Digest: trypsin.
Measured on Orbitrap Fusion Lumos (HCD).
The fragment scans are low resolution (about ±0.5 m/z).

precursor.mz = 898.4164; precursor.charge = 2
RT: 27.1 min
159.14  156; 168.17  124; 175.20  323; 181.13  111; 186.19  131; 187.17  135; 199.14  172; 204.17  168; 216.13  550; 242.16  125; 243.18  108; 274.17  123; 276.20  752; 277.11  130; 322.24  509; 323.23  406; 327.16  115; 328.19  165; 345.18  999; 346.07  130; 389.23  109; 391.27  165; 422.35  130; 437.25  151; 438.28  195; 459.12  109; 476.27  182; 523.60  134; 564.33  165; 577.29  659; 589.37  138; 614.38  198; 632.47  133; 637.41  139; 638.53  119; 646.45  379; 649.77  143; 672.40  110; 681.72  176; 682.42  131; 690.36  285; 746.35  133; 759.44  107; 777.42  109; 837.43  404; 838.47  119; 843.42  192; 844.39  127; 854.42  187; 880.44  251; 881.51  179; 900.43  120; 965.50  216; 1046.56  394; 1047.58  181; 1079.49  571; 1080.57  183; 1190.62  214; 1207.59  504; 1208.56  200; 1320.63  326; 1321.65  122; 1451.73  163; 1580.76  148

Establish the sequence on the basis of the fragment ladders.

From precursor m/z 898.4164 and charge 2+, the neutral mass comes to 1794.818 Da.

Reading the y ions from the C-terminus, with water plus a proton (19.018) as the start:
y1 175.20: +156.18 = R
y2 276.20: +101.00 = T
y3 391.27: +115.07 = D
y? 577.29: +186.02 = possibly W, or A + D, or E + G, or S + V
y? 690.36: +113.07 = L/I
y? 837.43: +147.07 = F
y? 965.50: +128.07 = K/Q
y? 1079.49: +113.99 = N
y? 1207.59: +128.10 = K/Q
y? 1320.63: +113.04 = L/I
y? 1451.73: +131.10 = M
y? 1580.76: +129.03 = E
From the final y ion to the whole peptide (MH+): 215.07 = possibly K/Q + S, or N + T

The b-ion series, read from the N-terminus, with a start of 1.007 (one proton):
b2 216.13: +215.12 = possibly K/Q + S, or N + T
b3 345.18: +129.05 = E
b4 476.27: +131.09 = M
b5 589.37: +113.10 = L/I

These singly charged ions give only part of the sequence: [gap 215.12]EML(K/Q)N(K/Q)FL[gap 186.02]DTR. L stands for leucine or isoleucine, which have the same mass.

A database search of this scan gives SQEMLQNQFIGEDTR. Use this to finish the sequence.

SQ accounts for the 215.12 gap (calc. 215.091).
GE accounts for the 186.02 gap (calc. 186.064).
The peptide's calculated mass is 1794.821 Da.

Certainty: confident
Peak assignments:
  175.20 y1
  276.20 y2
  391.27 y3
  577.29 y5
  690.36 y6
  837.43 y7
  965.50 y8
  1079.49 y9
  1207.59 y10
  1320.63 y11
  1451.73 y12
  1580.76 y13
  216.13 b2
  345.18 b3
  476.27 b4
  589.37 b5
  672.40 y6-H2O
  1190.62 y10-NH3
  199.14 b2-NH3
  327.16 b3-H2O
  328.19 b3-NH3
  459.12 b4-NH3
  838.47 y7 M+1
  1080.57 y9 M+1
  1208.56 y10 M+1
  1321.65 y11 M+1